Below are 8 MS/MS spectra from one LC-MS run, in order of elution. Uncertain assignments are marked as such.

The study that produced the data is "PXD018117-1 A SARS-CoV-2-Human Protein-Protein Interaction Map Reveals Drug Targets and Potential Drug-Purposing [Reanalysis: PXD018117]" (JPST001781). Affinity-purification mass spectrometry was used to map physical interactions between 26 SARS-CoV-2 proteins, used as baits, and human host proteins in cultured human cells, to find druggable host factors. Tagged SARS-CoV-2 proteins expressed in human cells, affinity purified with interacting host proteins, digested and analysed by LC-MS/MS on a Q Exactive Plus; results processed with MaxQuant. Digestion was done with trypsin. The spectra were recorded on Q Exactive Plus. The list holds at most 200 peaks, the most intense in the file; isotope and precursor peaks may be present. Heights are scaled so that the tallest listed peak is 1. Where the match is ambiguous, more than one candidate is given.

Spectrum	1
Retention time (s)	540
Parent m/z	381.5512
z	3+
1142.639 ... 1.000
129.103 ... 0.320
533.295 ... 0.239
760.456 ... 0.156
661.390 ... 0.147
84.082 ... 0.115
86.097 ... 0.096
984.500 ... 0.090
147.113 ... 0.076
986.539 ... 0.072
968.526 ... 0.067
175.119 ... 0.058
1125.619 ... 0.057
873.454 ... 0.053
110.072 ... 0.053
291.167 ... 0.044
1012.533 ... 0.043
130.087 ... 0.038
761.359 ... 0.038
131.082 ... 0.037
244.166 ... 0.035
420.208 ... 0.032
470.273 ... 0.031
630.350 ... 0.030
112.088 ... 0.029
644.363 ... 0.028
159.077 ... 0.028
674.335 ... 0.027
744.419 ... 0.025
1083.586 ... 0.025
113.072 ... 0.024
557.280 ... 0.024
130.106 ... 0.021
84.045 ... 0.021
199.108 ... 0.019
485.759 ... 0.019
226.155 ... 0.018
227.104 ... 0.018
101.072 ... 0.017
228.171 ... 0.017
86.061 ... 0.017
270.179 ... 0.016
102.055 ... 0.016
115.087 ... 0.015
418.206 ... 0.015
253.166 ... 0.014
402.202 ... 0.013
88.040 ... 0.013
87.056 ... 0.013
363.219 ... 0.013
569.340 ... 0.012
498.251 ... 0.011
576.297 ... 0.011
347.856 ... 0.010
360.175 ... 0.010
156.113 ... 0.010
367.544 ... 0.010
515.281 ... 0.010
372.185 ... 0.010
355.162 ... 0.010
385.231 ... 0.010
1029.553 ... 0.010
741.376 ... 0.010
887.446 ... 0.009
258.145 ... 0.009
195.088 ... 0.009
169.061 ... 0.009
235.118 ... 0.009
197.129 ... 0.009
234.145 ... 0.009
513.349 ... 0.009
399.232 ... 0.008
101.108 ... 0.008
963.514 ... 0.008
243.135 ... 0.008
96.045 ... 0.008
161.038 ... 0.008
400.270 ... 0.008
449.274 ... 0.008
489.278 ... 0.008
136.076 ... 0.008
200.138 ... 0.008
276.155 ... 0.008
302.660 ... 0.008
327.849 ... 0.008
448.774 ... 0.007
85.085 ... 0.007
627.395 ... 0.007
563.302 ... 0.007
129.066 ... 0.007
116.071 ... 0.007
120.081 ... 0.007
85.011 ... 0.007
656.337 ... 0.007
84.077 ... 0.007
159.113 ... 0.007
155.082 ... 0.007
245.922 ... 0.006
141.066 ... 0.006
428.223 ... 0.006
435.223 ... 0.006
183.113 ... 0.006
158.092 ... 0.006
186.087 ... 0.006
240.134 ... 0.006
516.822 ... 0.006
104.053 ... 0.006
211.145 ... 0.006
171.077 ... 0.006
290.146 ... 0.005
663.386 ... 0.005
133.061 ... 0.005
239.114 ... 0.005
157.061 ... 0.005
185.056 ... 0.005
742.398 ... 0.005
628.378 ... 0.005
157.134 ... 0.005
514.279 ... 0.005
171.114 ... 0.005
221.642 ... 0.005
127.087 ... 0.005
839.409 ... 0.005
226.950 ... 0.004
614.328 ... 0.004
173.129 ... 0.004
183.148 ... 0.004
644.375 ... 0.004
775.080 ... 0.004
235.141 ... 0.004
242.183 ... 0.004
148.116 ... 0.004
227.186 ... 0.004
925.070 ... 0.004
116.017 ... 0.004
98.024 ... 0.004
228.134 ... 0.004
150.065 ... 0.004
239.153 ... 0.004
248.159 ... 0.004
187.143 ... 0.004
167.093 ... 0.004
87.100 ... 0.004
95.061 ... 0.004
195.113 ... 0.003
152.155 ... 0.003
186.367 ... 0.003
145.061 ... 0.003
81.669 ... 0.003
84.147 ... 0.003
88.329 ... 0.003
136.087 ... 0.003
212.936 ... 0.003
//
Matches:
1. LREAVRQDR (fairly high)
Elemental formula: C46H83N19O15 | Calculated mass: 1141.6316 Da | Bond coverage: 8 of 8
Fragment ions: 84.045 = imm E-H2O, 86.097 = imm L/I, 87.100 = imm L/I 13C, 88.040 = imm D, 101.072 = imm Q, 102.055 = imm E, 112.088 = imm R-NH3, 127.087 = b_2-NH3++, 158.092 = y_1-NH3, 175.119 = y_1, 253.166 = b_2-NH3, 290.146 = y_2, 399.232 = b_3, 418.206 = y_3, 428.223 = y_7-H2O++, 470.273 = b_4, 515.281 = y_8++, 557.280 = y_4-NH3, 569.340 = b_5, 744.419 = y_6, 873.454 = y_7, 968.526 = b_8, 1012.533 = y_8-NH3, 1029.553 = y_8, 1142.639 = precursor

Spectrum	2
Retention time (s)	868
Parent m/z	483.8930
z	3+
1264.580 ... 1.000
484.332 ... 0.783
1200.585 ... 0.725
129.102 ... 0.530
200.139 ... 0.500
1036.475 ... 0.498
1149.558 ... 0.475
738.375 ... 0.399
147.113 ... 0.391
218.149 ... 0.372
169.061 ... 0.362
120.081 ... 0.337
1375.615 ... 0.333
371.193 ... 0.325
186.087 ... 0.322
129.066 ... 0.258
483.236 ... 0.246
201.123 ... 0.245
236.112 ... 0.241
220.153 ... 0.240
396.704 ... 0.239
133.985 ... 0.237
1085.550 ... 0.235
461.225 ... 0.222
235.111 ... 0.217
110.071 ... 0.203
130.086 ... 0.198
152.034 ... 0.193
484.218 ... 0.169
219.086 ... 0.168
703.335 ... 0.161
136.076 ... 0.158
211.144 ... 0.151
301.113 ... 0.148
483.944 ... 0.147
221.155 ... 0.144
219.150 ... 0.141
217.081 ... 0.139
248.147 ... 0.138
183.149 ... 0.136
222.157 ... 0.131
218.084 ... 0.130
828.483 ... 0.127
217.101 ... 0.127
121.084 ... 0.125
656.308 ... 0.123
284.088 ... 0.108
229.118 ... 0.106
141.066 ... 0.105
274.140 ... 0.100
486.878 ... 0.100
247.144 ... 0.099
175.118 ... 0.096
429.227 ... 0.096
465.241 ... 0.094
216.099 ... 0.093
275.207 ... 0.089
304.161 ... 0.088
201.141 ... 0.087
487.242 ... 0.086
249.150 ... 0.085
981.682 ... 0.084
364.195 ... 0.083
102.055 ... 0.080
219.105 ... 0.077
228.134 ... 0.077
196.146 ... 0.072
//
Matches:
1. GQDLDEARAM[Oxidation]EAK (high)
Elemental formula: C57H96N18O24S | Calculated mass: 1448.6566 Da | Bond coverage: 7 of 12
Fragment ions: 102.055 = imm E, 129.102 = y_1-H2O, 130.086 = y_1-NH3, 147.113 = y_1, 169.061 = b_2-NH3, 186.087 = b_2, 200.139 = y_2-H2O, 201.123 = y_2-NH3, 201.141 = y_2-H2O 13C, 218.149 = y_2, 219.150 = y_2 13C, 284.088 = b_3-NH3, 301.113 = b_3, 396.704 = y_7++, 429.227 = y_8-CH4SO++, 461.225 = y_8++, 1036.475 = y_9, 1085.550 = y_10-CH4SO, 1149.558 = y_10, 1200.585 = y_11-CH4SO, 1264.580 = y_11, 1375.615 = y_12-NH3

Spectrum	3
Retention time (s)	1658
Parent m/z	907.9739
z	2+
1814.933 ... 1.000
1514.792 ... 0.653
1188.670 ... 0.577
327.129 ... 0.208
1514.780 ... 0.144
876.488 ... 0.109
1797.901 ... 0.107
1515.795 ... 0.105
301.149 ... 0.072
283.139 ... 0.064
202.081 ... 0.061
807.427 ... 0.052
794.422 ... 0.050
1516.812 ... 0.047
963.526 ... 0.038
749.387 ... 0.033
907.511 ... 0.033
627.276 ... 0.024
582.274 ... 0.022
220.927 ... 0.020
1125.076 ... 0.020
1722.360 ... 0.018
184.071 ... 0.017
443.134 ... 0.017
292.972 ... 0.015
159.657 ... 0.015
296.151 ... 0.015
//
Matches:
1. NSVPNDPKSPFVTSGIR (fairly high)
Elemental formula: C79H127N23O26 | Calculated mass: 1813.9323 Da | Bond coverage: 5 of 16
Fragment ions: 184.071 = b_2-H2O, 202.081 = b_2, 283.139 = b_3-H2O, 301.149 = b_3, 327.129 = int(PND), 627.276 = b_6, 749.387 = y_14-NH3++, 807.427 = y_15++, 876.488 = y_8, 963.526 = y_9, 1188.670 = y_11, 1514.792 = y_14, 1515.795 = y_14 13C, 1814.933 = precursor

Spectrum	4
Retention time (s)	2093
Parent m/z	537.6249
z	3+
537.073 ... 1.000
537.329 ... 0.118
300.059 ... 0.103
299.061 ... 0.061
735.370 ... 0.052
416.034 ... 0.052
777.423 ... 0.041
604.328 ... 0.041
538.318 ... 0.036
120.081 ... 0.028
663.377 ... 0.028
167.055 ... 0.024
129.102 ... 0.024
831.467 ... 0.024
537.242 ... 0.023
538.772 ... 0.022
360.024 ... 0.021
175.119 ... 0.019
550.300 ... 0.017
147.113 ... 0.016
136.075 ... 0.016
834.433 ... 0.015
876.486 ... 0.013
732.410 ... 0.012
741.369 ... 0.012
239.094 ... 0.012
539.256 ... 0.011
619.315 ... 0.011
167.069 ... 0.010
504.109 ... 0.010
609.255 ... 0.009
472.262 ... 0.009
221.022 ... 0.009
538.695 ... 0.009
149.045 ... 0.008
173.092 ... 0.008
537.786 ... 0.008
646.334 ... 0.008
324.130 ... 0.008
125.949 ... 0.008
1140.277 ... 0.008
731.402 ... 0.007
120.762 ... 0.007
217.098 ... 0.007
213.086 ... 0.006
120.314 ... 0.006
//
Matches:
1. LIHADINVMENTIK (fairly high)
Elemental formula: C70H119N19O22S | Calculated mass: 1609.8498 Da | Bond coverage: 6 of 13
Fragment ions: 129.102 = y_1-H2O, 147.113 = y_1, 324.130 = int(HAD), 550.300 = b_5, 604.328 = y_5, 663.377 = b_6, 735.370 = y_6, 777.423 = b_7, 834.433 = y_7, 876.486 = b_8

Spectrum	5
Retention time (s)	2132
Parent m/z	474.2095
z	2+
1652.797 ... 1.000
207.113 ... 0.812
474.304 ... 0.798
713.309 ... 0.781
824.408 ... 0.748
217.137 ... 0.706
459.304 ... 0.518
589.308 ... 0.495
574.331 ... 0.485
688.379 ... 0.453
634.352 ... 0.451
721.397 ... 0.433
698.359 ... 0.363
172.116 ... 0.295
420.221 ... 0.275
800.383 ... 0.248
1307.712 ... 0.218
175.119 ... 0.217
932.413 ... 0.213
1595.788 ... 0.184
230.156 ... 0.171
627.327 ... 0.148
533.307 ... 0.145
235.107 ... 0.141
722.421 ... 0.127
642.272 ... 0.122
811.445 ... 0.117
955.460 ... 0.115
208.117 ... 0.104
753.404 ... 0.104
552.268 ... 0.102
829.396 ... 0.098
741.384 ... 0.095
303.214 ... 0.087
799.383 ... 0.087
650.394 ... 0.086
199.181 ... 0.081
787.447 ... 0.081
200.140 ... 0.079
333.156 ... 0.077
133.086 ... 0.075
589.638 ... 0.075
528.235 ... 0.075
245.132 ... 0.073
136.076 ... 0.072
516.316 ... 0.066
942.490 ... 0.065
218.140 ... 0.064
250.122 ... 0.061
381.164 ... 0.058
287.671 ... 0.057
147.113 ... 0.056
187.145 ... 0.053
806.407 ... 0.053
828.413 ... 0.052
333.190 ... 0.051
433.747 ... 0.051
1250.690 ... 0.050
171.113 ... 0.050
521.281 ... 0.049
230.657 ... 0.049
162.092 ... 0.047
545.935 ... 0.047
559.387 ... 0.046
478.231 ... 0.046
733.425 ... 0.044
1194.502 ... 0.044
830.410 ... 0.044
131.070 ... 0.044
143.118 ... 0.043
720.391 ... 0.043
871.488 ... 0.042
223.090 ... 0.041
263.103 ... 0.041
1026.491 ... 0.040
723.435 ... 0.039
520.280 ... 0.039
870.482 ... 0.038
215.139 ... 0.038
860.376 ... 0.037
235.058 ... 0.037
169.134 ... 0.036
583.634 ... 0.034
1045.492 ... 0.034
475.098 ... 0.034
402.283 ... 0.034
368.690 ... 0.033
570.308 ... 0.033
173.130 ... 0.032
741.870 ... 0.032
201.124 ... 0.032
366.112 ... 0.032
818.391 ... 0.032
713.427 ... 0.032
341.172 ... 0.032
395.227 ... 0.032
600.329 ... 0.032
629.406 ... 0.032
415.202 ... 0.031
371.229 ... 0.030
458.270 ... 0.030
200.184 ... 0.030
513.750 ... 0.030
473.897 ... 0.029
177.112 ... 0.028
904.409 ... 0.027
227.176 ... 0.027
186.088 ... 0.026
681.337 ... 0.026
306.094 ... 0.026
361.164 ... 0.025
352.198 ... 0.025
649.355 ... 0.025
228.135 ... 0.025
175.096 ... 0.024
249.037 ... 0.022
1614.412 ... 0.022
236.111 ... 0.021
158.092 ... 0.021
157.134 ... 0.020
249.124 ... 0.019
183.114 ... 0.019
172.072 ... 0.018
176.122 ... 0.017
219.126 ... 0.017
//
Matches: unidentified

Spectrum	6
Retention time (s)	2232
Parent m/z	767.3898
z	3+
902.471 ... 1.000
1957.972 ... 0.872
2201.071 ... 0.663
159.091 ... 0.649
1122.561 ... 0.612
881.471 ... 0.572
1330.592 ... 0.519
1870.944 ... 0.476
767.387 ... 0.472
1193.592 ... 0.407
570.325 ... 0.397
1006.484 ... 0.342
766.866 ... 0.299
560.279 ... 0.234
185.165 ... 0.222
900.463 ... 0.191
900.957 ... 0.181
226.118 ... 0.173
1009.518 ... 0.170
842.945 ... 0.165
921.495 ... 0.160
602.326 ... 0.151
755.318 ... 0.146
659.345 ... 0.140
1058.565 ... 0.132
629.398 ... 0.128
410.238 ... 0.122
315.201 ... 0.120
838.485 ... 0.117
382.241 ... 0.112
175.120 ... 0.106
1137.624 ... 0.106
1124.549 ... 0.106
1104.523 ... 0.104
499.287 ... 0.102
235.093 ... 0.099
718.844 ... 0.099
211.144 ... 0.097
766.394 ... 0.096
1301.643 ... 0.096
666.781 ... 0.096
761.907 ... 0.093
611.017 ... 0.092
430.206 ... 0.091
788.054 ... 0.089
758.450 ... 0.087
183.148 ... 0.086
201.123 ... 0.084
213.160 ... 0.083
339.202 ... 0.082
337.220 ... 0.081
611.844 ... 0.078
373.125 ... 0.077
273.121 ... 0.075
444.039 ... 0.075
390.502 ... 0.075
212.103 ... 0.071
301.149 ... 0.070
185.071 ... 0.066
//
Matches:
1. VGWSADYAEALKQPVDAPSPAK (high)
Elemental formula: C104H158N26O33 | Calculated mass: 2299.1485 Da | Bond coverage: 11 of 21
Fragment ions: 159.091 = imm W, 201.123 = y_2-NH3, 226.118 = int(QP), 315.201 = y_3, 430.206 = b_4, 499.287 = y_5, 570.325 = y_6, 767.387 = precursor+++, 842.945 = y_16++, 881.471 = y_9, 900.463 = y_17++, 900.957 = y_17++ 13C, 1009.518 = y_10, 1137.624 = y_11, 1870.944 = y_18, 1957.972 = y_19, 2201.071 = y_21

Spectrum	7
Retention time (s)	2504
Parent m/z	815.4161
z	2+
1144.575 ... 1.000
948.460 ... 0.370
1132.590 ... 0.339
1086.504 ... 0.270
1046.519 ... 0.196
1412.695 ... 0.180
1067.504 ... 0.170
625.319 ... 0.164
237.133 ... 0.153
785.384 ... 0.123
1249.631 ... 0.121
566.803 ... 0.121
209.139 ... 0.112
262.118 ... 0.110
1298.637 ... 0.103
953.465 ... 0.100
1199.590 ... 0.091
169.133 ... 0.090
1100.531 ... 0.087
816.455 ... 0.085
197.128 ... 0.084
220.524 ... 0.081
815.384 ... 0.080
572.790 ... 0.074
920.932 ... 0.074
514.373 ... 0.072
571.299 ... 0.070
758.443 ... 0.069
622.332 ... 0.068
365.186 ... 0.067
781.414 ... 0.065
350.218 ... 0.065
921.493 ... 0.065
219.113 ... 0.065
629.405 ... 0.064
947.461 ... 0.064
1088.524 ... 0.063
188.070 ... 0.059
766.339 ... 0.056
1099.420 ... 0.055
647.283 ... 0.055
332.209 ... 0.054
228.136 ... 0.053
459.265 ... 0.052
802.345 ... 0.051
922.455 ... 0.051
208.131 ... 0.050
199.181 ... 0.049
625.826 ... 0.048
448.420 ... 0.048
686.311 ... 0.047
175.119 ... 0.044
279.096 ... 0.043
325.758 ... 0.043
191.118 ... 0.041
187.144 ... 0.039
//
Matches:
1. DSAIVPVYYYVNAR (fairly high)
Elemental formula: C76H112N18O22 | Calculated mass: 1628.8199 Da | Bond coverage: 6 of 13
Fragment ions: 175.119 = y_1, 459.265 = y_4, 572.790 = y_9++, 622.332 = y_5, 785.384 = y_6, 948.460 = y_7, 1144.575 = y_9

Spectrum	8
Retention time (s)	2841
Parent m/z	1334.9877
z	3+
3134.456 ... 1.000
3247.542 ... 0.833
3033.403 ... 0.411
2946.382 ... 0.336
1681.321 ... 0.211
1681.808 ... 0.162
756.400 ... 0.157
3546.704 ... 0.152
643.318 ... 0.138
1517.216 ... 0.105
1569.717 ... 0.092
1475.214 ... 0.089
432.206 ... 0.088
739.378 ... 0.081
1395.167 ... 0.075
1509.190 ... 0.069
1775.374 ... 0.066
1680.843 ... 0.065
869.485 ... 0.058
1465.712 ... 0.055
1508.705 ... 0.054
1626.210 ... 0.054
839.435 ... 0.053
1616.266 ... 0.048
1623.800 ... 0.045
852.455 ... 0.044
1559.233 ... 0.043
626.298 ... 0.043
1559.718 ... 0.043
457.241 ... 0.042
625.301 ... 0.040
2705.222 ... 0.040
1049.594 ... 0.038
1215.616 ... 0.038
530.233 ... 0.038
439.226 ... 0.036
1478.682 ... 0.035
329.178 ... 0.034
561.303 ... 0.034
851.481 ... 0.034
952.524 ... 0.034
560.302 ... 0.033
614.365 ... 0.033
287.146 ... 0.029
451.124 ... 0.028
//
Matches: no reliable match